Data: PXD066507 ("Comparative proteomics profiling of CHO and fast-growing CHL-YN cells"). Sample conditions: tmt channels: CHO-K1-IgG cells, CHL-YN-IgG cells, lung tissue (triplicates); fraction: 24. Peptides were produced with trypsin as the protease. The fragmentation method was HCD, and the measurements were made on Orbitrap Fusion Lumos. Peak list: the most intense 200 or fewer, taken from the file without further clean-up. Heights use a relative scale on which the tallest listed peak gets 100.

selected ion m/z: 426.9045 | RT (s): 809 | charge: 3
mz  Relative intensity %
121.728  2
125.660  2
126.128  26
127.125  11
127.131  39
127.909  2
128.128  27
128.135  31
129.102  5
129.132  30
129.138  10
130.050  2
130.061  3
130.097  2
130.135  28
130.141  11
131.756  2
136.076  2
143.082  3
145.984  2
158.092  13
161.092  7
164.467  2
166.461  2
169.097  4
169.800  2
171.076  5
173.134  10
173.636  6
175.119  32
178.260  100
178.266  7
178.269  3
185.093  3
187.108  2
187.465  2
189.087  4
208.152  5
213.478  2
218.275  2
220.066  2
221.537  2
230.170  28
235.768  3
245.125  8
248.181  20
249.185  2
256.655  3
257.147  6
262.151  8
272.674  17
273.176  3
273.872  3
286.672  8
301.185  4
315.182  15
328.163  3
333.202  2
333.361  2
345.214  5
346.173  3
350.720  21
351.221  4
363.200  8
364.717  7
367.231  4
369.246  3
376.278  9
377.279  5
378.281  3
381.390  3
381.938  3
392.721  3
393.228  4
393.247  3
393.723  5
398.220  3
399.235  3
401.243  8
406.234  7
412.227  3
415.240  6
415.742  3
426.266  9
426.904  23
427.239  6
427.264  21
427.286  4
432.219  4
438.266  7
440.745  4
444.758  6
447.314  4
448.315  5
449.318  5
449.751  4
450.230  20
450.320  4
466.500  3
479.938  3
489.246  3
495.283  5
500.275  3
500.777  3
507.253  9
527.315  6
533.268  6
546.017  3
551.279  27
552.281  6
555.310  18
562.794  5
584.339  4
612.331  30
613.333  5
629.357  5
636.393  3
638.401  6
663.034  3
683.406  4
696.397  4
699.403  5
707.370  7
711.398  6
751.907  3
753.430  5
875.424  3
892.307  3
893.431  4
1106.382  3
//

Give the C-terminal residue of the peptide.
R (arginine).

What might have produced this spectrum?
[+229.1629]-RGEGVTSTSR, probability 99%

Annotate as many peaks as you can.
175.119 is y1+; 262.151 is y2+; 363.200 is y3+; 450.230 is y4+; 551.279 is y5+; 707.370 is y7+; 893.431 is y9+; 286.672 is b3++; 629.357 is b4+; 315.182 is b4++; 364.717 is b5++; 415.240 is b6++; 158.092 is y1-NH3+; 245.125 is y2-NH3+; 346.173 is y3-NH3+; 432.219 is y4-H2O+; 533.268 is y5-H2O+; 875.424 is y9-H2O+; 555.310 is b3-NH3+; 612.331 is b4-NH3+; 711.398 is b5-NH3+; 406.234 is b6-H2O++; 449.751 is b7-H2O++; 500.275 is b8-H2O++; 426.904 is parent+++; 230.170 is intact tag; 126.128 is tag reporter; 127.125 is tag reporter; 127.131 is tag reporter; 128.128 is tag reporter; 128.135 is tag reporter; 129.132 is tag reporter; 129.138 is tag reporter; 130.135 is tag reporter; 130.141 is tag reporter; 415.742 is b6++ iso1; 427.239 is parent+++ iso1; 500.777 is b8-H2O++ iso1; 552.281 is y5+ iso1; 613.333 is b4-NH3+ iso1

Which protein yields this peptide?
Structure-specific endonuclease subunit EME1 (Eme1, A0A061I0Y7), residues 532 to 541 (not unique: other genes encoding it, 1).

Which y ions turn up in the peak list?
y1, y2, y3, y4, y5, y7 and y9.

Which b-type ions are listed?
b3, b4, b5 and b6.